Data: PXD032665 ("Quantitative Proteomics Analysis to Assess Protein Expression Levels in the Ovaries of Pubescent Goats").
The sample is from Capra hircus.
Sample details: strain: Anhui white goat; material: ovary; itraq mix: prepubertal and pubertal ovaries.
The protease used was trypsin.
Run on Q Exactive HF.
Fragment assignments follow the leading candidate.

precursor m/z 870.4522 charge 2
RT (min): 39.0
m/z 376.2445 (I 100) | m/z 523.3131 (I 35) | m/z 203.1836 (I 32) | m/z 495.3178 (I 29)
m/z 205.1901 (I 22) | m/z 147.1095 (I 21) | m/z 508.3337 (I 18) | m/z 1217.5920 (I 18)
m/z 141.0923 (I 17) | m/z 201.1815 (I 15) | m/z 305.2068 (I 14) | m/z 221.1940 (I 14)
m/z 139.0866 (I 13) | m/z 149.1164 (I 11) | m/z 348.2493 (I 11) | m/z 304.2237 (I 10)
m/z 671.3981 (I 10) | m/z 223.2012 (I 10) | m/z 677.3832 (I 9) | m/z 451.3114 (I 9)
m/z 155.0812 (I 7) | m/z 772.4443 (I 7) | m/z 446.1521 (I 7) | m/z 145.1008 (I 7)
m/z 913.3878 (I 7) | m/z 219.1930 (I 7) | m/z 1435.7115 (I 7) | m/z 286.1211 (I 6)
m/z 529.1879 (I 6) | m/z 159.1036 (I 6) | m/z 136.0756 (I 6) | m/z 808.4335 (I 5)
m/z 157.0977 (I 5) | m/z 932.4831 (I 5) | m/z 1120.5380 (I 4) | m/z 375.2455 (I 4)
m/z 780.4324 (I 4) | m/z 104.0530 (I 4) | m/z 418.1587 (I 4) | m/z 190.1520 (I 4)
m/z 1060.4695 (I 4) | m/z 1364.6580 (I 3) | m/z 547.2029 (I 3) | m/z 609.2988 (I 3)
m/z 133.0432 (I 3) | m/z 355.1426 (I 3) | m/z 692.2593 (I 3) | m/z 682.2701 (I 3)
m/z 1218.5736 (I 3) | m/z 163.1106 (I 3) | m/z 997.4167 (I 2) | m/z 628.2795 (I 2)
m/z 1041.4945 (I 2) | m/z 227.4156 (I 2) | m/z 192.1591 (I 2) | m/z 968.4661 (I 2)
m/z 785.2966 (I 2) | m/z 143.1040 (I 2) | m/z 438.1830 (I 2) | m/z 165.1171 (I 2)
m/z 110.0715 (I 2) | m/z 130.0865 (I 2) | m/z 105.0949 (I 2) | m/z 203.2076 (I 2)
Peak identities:
b1+	376.2445
b2+	523.3131
a2+	495.3178
y2+	508.3337
y8+	1217.5920
a1+	348.2493
y3+	671.3981
b4+	677.3832
y1+	451.3114
internal-PG	155.0812
y4+	772.4443
internal-PGMC[Carbamidomethyl]	446.1521
internal-PGM	286.1211
Imm-Y	136.0756
b5+	808.4335
y5+	932.4831
y7+	1120.5380
a5+	780.4324
Imm-M	104.0530
y9+	1364.6580
y8++	609.2988
Imm-C(cam)	133.0432
b6+	968.4661
Candidates: {"[iTRAQ8plex]-AFPGMC[Carbamidomethyl]TYGK[iTRAQ8plex]": "99%"}
Modifications: an iTRAQ 8-plex tag on the N-terminus, carbamidomethylation on C6 and an iTRAQ 8-plex tag on K10; Elemental formula: C64[13C]14H122N18[15N]2O20S2; Theoretical neutral mass: 1738.8996 Da; Mass error: -5.6 ppm; Intensity explained: 52%; Bonds covered: 9 of 9; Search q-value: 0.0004; Order not fixed by the main ion series: none